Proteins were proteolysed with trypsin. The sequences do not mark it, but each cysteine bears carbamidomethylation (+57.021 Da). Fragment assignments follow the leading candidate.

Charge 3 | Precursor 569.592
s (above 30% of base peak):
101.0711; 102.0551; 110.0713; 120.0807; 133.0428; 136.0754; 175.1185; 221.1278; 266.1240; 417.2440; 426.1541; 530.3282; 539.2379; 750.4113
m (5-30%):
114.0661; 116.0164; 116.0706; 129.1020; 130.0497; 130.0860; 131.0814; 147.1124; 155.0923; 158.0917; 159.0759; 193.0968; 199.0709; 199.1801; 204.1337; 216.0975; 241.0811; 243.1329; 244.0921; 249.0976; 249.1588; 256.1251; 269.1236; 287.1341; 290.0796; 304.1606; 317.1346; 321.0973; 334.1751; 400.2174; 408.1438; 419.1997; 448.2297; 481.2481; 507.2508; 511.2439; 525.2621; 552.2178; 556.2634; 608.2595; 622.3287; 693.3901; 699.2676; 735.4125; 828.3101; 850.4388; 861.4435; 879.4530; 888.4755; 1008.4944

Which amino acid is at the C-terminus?
Arginine, R.

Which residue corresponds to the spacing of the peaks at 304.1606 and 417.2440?
Difference 113.0834, in line with leucine or isoleucine (L/I) (residue mass 113.0841).

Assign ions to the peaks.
{"imm Y": 136.0754, "y1": 175.1185, "imm H": 110.0713, "imm E": 102.0551, "y6": 750.4113, "imm C(cam)": 133.0428, "y4": 530.3282, "y3": 417.2440, "imm Q": 101.0711, "b2": 266.1240, "b4": 539.2379, "b3": 426.1541, "y7": 879.4530, "y2": 304.1606, "b5": 699.2676, "y5": 693.3901, "b6": 828.3101, "y1-NH3": 158.0917, "b3-H2O": 408.1438, "b2-NH3": 249.0976, "y2-NH3": 287.1341, "internal CE": 290.0796, "internal LE": 243.1329, "y3-NH3": 400.2174, "y8": 1008.4944, "a4": 511.2439, "y7-H2O": 861.4435, "internal GYI": 334.1751}

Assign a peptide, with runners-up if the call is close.
1) HQCLCEEGYILER: 0.99

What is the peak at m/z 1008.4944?
Ion: y8. m/z: 1008.4944. Corresponds to the last 8 residues (EEGYILER), charge 1+.

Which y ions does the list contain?
y1, y2, y3, y4, y5, y6, y7 and y8.